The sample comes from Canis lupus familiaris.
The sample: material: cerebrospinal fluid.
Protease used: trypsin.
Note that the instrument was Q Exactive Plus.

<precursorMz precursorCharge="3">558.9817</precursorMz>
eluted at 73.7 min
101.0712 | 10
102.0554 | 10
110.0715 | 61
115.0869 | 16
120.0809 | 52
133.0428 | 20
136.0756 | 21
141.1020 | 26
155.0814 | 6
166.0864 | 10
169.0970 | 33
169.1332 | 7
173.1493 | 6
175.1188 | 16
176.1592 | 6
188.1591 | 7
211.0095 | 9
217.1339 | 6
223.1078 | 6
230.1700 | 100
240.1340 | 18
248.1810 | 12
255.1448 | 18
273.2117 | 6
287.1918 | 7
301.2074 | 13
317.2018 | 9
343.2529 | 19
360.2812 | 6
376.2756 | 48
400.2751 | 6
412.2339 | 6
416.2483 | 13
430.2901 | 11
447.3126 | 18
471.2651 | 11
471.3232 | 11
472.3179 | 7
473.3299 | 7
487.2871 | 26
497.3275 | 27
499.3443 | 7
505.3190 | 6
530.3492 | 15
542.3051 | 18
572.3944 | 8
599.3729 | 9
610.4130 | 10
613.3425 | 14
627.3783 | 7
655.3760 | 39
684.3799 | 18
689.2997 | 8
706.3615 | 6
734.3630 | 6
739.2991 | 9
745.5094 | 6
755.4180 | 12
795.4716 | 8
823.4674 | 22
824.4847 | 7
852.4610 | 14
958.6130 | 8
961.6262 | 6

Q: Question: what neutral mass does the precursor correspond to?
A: Neutral mass: 1673.923 Da; formula: (m/z − 1.00728) × 3.

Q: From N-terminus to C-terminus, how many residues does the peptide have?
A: Residues: 16.

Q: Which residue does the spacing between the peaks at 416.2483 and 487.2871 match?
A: The separation is 71.0388, consistent with alanine (A) at residue mass 71.0371.

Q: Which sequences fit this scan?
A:
* [+229.1629]-WAPAPAPAAAAGAAPR | 99%

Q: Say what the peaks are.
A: 175.1188 (y1); 471.2651 (y5); 542.3051 (y6); 613.3425 (y7); 684.3799 (y8); 755.4180 (y9); 852.4610 (y10); 416.2483 (b1); 487.2871 (b2); 655.3760 (b4); 823.4674 (b6); 255.1448 (y2-NH3); 627.3783 (a4); 795.4716 (a6); 240.1340 (int(APA)); 230.1700 (cleaved tag)

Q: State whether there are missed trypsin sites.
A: None.

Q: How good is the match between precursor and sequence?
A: From the calculated m/z, 558.9808, an error of +1.7 ppm follows.

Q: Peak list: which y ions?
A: y1, y5, y6, y7, y8, y9 and y10.

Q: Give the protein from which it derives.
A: VPS10 domain-containing receptor SorCS1 (SORCS1, A0A8I3S672), residues 49 to 64.